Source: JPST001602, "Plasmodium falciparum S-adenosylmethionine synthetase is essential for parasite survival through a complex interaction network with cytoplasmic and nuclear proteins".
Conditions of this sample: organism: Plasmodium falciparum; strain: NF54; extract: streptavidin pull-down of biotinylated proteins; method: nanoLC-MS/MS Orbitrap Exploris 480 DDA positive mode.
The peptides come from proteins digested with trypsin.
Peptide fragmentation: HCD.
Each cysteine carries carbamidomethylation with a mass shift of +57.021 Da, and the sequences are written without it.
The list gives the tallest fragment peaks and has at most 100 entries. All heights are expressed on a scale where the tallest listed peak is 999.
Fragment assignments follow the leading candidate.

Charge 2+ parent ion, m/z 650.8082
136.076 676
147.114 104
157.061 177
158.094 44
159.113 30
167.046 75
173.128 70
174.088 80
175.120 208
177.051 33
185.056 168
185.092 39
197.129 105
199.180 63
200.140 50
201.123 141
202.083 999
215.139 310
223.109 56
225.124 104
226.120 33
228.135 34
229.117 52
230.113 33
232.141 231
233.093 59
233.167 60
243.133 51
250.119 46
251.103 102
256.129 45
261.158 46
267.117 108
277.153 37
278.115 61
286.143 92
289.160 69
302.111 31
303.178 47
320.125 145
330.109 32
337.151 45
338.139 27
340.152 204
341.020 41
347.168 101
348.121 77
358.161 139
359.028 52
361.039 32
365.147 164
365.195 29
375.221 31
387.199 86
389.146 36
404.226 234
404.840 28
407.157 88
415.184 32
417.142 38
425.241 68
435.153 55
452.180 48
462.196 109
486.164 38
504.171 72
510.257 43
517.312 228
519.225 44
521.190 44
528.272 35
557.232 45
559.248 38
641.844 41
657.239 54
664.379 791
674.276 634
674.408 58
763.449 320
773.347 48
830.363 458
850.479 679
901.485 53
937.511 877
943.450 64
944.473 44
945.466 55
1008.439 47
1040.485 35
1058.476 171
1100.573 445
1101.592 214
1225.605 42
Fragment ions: 158.094 -> y1-NH3, 175.120 -> y1, 215.139 -> a2, 225.124 -> b2-H2O, 232.141 -> y2, 243.133 -> b2, 286.143 -> int. DIG, 340.152 -> b3-H2O, 347.168 -> y3, 358.161 -> b3, 462.196 -> y4, 510.257 -> b5-H2O, 528.272 -> b5, 674.276 -> y6, 773.347 -> y7, 830.363 -> y8, 943.450 -> y9, 1058.476 -> y10
Top candidate: EIDIGVPDDN[+0.9840]GR
Conf.: 99%
Modified residues: deamidation on N10; Calculated mass: 1299.5943 Da; Mass error: +5.8 ppm; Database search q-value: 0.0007; Observed mass: 1299.602 Da; Order not fixed by the main ion series: E1-I2, P7-D8